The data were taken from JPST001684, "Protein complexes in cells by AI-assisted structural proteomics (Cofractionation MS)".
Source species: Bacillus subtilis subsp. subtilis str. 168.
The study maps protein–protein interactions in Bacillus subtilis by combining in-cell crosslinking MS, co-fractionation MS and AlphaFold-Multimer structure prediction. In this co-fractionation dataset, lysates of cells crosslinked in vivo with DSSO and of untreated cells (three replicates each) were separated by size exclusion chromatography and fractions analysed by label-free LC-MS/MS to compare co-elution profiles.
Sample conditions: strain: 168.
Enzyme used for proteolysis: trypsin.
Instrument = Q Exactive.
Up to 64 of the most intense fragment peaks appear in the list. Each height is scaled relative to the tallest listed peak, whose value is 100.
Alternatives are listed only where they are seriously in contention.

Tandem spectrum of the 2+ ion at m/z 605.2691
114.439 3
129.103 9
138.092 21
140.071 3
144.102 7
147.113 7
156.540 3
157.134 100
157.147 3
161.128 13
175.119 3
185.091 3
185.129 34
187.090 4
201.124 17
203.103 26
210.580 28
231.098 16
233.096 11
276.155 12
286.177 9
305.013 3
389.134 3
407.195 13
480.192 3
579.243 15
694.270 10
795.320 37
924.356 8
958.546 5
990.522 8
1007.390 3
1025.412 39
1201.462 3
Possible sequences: not identified